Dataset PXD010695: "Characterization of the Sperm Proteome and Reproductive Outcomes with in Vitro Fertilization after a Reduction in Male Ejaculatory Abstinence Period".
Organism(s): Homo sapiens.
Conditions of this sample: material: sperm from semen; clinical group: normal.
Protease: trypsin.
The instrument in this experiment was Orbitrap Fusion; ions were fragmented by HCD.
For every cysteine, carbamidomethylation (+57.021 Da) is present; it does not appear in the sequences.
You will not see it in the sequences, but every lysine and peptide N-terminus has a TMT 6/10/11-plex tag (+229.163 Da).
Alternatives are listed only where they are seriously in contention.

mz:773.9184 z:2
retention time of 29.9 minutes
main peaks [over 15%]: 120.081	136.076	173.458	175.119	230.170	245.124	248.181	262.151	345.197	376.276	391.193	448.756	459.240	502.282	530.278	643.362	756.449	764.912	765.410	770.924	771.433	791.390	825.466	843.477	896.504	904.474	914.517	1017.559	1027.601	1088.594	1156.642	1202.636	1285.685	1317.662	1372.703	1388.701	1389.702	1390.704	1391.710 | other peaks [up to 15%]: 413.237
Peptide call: DNALLSAIEESR, high, 99%
Modified residues: only the fixed ones
Formula: C62[13C]4H112N17[15N]O24
Bonds covered: 11 of 11
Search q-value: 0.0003
From protein: Nuclear pore complex protein Nup93 (NUP93, Q8N1F7)
Protein's organism: Homo sapiens
Fragment annotation:
mz,ion
175.119,y1
262.151,y2
391.193,y3
791.390,y7
904.474,y8
1017.559,y9
1088.594,y10
1202.636,y11
345.197,b1
459.240,b2
530.278,b3
643.362,b4
756.449,b5
843.477,b6
914.517,b7
1027.601,b8
1156.642,b9
1285.685,b10
245.124,y2-NH3
825.466,b6-H2O
896.504,b7-H2O
502.282,a3
764.912,prec-H2O++
765.410,prec-NH3++
230.170,cleaved tag